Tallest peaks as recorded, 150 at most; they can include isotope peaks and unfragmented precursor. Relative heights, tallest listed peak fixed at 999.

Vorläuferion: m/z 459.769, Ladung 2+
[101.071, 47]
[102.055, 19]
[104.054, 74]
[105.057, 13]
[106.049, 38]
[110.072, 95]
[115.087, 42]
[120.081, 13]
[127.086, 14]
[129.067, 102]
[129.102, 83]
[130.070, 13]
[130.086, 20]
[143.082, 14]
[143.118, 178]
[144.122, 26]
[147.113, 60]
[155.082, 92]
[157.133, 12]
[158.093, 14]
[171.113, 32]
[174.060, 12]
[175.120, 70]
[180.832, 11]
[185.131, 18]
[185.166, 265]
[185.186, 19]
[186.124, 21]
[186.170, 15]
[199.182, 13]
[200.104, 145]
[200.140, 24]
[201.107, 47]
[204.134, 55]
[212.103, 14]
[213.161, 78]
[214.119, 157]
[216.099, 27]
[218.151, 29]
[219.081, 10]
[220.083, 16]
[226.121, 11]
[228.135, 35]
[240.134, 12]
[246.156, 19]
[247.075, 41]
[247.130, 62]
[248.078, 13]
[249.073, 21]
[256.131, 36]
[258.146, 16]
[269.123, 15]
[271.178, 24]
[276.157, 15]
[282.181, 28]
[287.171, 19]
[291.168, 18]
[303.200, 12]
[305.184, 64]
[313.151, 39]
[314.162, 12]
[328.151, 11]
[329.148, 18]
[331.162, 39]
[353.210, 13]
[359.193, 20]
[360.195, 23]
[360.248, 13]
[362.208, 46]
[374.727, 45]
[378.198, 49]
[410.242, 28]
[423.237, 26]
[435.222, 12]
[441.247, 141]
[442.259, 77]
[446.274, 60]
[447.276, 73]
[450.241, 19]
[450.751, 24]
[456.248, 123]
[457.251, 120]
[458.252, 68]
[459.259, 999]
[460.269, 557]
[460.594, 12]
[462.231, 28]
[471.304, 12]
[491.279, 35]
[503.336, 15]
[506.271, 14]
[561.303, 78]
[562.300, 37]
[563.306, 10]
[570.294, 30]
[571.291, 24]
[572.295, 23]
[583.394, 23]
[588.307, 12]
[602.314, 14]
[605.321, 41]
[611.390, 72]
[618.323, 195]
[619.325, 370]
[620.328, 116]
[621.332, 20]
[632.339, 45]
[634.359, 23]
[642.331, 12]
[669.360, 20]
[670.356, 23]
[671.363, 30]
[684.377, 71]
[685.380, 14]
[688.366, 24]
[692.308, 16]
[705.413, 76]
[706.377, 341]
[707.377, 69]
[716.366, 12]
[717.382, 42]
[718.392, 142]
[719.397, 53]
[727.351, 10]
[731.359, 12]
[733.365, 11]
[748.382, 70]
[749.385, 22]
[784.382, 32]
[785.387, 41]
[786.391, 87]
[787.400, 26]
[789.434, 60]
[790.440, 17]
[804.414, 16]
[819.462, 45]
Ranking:
- VITNLSSGK	99%
Modified residues: none; Monoisotopic mass: 917.5182 Da; Explained intensity: 16%; Protein: Coenzyme A biosynthesis bifunctional protein CoaBC (coaBC, Q6LWU8); Location: 208-216; Precursor neutral mass: 917.523 Da
Peaks accounted for: y1 = 147.113; y2 = 204.134; y3 = 291.168; y4 = 378.198; y5 = 491.279; y6 = 605.321; y7 = 706.377; y8 = 819.462; b2 = 213.161; y1-H2O = 129.102; y1-NH3 = 130.086; y2-H2O = 186.124; y4-H2O = 360.195; y6-NH3 = 588.307; y7-H2O = 688.366; b4-H2O = 410.242; a2 = 185.166; a2 13C = 186.170; y7 13C = 707.377
Probably co-isolated: GAAVGDSLAR (2+, m/z 458.75): b2 = 129.067; y1 = 175.120; b3 = 200.104; y2 = 246.156; y4 = 446.274; y5 = 561.303; y6 = 618.323

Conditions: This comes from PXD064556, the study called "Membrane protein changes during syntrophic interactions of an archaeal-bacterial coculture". The study covers Nitratidesulfovibrio vulgaris str. Hildenborough and Methanococcus maripaludis S2. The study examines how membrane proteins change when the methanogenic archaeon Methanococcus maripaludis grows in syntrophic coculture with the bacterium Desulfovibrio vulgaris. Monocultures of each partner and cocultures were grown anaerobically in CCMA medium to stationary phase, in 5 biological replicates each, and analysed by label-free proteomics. Sample conditions: material: whole cells; medium: CCMA medium, anaerobic, 37 °C; time: stationary phase. Proteins were subjected to digestion with trypsin. Instrument: Orbitrap Exploris 480 (fragmentation by HCD).